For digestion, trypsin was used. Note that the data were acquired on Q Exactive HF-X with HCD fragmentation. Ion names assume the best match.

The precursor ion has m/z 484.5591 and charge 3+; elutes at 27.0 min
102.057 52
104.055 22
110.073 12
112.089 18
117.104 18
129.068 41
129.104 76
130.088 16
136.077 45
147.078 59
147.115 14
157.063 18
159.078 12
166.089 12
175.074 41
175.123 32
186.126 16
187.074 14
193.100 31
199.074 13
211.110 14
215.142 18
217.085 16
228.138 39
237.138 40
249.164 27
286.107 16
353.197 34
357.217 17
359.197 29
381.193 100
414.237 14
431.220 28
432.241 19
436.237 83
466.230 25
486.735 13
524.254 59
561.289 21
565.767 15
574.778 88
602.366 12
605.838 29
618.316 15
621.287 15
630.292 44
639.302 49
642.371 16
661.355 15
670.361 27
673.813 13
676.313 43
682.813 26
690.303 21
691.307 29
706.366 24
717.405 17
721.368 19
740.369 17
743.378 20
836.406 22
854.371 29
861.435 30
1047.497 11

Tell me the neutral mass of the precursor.
Taking the proton mass 1.00728 off the m/z and then multiplying by 3 gives 1450.655 Da.

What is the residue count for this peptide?
13 residues in total.

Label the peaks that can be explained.
y1+ +R (175.123); y3+ +AW (432.241); y4+ +E (561.289); y5+ +D (676.313); y7+ +GK (861.435); y7++ (431.220); y9+ +GE (1047.497); y9++ (524.254); y10++ +T (574.778); y11++ +E (639.302); y12++ +S (682.813); b2+ +SS (175.074); y8-H2O++ (486.735); y10-H2O++ (565.767); y11-H2O++ (630.292); y12-H2O++ (673.813); b2-H2O+ (157.063); b3-H2O+ (286.107); a2+ (147.078); immonium E (102.057); immonium R-NH3 (112.089)

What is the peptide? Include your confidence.
  SSETGEGKDEAWR, probability 0.99

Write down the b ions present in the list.
b2.

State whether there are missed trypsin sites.
1, C-terminal to K8.